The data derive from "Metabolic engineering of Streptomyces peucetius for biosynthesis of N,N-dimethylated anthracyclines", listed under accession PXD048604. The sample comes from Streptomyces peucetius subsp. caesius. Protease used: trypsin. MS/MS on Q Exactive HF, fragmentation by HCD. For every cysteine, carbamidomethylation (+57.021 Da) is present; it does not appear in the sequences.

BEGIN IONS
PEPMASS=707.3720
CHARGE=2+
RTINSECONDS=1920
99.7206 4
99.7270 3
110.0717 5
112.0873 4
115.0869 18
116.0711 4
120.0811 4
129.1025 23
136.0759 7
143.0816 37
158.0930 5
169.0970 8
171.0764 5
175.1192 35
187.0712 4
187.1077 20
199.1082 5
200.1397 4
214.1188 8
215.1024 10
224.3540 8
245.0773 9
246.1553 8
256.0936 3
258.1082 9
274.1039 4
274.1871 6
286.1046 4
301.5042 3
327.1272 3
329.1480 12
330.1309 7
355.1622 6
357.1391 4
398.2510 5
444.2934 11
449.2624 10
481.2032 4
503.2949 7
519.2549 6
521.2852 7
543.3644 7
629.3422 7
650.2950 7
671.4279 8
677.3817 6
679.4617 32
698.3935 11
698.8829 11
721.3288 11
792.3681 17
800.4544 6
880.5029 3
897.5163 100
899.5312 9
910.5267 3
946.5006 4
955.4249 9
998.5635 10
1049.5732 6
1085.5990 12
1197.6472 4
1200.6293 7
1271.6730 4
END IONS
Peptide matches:
#1 AAADSTPEQVGIVR, 0.99
Modified residues: none; Calculated monoisotopic mass: 1412.7260 Da; Explained intensity: 51%; Backbone bonds with an ion: 11 of 13; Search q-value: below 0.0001; Taxon: Streptomyces peucetius; Measured neutral mass: 1412.729 Da
What each peak is: {"112.0873": "imm. R-NH3", "115.0869": "a2", "143.0816": "b2", "158.0930": "y1-NH3", "175.1192": "y1", "187.0712": "int. AD", "199.1082": "int. TP", "214.1188": "b3", "256.0936": "int. ADS-H2O", "258.1082": "int. EQ", "274.1039": "int. ADS", "274.1871": "y2", "329.1480": "b4", "355.1622": "int. PEQ", "444.2934": "y4", "449.2624": "y8++", "543.3644": "y5", "671.4279": "y6", "800.4544": "y7", "897.5163": "y8", "998.5635": "y9", "1085.5990": "y10", "1200.6293": "y11", "1271.6730": "y12"}